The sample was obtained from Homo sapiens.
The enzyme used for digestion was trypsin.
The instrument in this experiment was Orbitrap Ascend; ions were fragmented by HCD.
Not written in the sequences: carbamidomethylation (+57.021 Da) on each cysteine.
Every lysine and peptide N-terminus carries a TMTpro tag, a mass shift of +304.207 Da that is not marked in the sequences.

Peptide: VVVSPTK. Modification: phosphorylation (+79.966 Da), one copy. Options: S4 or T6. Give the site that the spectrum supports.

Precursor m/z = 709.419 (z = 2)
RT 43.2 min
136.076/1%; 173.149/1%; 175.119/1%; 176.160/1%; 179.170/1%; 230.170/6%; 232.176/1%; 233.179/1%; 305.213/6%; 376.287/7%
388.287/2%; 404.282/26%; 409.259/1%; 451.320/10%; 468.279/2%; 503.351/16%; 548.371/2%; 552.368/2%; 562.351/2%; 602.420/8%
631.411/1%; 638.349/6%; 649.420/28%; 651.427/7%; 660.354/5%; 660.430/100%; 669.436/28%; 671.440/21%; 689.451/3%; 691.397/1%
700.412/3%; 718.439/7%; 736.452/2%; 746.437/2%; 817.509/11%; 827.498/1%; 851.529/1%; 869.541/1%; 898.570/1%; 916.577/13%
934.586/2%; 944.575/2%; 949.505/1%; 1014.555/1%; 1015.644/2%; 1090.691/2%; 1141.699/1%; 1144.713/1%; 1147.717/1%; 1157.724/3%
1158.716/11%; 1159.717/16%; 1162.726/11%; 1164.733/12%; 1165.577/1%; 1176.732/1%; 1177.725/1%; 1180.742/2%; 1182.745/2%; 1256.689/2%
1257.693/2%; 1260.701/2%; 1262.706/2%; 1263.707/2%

The ions y(2) at 552.368 and y(3) at 649.420 fit S4 and not T6. Position of the modification: S4. Written out: VVVS(ph)PTK.

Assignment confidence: 0.99
Peaks accounted for:
ion	m/z
y(1)	451.320
y(2)	552.368
y(3)	649.420
y(6)	1014.555
b(1)	404.282
b(2)	503.351
b(3)	602.420
y(3)-H2O	631.411
y(4)-H3PO4	718.439
y(5)-H3PO4	817.509
y(5)-H3PO4^2+	409.259
y(6)-H3PO4	916.577
b(4)-H3PO4	671.440
b(6)-H3PO4	869.541
b(6)-H2O	949.505
a(1)	376.287
p-H3PO4^2+	660.430
p-H2O^2+	700.412
tag ion	305.213